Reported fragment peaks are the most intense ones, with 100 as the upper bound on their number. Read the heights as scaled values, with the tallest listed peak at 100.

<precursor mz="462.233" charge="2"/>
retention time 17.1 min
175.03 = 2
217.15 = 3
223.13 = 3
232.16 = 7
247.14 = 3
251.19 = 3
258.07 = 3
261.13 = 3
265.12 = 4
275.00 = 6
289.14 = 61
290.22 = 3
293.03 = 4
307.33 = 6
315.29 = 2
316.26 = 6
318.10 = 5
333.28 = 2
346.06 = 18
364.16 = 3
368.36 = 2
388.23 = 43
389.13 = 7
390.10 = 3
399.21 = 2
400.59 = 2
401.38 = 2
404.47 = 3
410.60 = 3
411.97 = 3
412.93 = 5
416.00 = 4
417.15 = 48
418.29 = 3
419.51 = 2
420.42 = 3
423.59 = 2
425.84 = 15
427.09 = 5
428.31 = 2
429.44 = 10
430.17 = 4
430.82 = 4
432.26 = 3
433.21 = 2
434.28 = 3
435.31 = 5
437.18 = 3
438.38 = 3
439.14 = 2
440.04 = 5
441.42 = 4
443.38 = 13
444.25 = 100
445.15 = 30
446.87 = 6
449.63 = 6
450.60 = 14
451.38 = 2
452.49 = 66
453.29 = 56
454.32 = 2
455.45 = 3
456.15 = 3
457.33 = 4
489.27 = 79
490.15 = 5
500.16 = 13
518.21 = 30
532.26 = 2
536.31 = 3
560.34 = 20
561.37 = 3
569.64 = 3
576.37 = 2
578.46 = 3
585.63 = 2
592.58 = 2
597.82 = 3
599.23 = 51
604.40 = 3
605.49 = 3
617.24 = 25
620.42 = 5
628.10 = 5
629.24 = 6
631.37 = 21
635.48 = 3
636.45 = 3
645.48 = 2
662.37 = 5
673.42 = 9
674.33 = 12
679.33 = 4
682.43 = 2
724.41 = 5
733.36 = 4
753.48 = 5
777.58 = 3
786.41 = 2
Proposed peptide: EYAATVGGR
Confidence in the match: 99%
Calculated mass: 922.4508 Da | Backbone bonds with an ion: 7 of 8 | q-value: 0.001 | Measured neutral mass: 922.451 Da | Stretches of unproven order: E1-Y2
Ion assignments: y1 175.03 | y2 232.16 | a2 265.12 | y3 289.14 | b2 293.03 | b3-H2O 346.06 | b3 364.16 | y4 388.23 | y4 M+1 389.13 | b4-H2O 417.15 | b4-H2O M+1 418.29 | y5 489.27 | y5 M+1 490.15 | b5-H2O 518.21 | b5 536.31 | y6 560.34 | y6 M+1 561.37 | b6-H2O 617.24 | y7 631.37 | b7-H2O 674.33

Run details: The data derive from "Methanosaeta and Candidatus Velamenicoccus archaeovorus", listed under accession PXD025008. Conditions of this sample: run type: fraction series; organism: Methanosaeta and Candidatus Velamenicoccus archaeovorus (enrichment culture); material: cells; medium: methanogenic medium with limonene as carbon source; fraction: gel slice 10. The proteins had been digested by trypsin. MS/MS on LTQ Orbitrap Velos, fragmentation by CID. Fragment m/z values are accurate only to about 0.5.